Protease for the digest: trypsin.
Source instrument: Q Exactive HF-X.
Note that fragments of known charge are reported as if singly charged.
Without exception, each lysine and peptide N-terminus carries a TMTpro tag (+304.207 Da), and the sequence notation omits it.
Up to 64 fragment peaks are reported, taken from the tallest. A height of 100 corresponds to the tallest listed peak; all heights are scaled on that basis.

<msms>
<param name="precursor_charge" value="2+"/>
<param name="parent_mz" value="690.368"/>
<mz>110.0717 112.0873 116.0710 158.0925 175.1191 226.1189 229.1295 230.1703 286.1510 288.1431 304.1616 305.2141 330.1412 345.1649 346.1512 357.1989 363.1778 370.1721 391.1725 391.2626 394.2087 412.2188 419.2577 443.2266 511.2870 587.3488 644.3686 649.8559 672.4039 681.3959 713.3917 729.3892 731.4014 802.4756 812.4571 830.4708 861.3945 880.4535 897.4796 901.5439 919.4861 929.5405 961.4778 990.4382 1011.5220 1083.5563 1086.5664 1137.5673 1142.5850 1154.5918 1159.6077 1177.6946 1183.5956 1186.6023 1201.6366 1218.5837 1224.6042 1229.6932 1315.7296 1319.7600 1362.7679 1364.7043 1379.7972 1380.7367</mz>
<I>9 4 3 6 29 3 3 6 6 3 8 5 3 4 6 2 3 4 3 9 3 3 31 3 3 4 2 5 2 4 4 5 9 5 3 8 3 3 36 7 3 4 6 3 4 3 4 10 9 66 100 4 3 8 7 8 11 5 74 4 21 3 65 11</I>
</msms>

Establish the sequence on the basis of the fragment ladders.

Precursor m/z 690.368 at 2+ works out to 1378.721 Da neutral mass.

The y series goes from the C-terminus, and its starting value is water plus a proton (19.018):
y1 175.1191: +156.1013 = R
y2 304.1616: +129.0425 = E
y(n) 961.4778: +657.3162 = a gap that this step does not resolve
Last y -> MH+ (whole peptide): 418.25 = N with the terminal +304.21

b ladder from the N-terminus, baseline proton = 1.007:
b1 419.2577: +418.2504 = N with the terminal +304.21
b3 587.3488: +168.0911 = a gap, perhaps A + P
b4 644.3686: +57.0198 = G
b5 731.4014: +87.0328 = S
b6 830.4708: +99.0694 = V
b7 929.5405: +99.0697 = V
Step from the last b ion to MH+ less water: 432.18 = a gap that this step does not resolve

Across the two ladders, b 929.5405 to the complement of y 304.1616: 147.03 = M(+15.99)

What the steps support is N<168.0911>GSVVM(+15.99)ER; they leave the rest open.

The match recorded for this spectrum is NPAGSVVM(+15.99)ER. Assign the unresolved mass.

The gap of 168.0911 is PA, calculated 168.090.
Total: 1378.720 Da calculated, 1378.721 Da from the precursor.

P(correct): 99%
Fragment assignments: 112.0873: immonium R-NH3, 158.0925: y1-NH3, 175.1191: y1, 286.1510: y2-H2O, 304.1616: y2, 305.2141: intact tag, 391.2626: a1, 419.2577: b1, 587.3488: b3, 644.3686: b4, 713.3917: b5-H2O, 729.3892: y7-CH4SO, 731.4014: b5, 802.4756: a6, 812.4571: b6-H2O, 830.4708: b6, 897.4796: y9-CH4SO, 901.5439: a7, 929.5405: b7, 961.4778: y9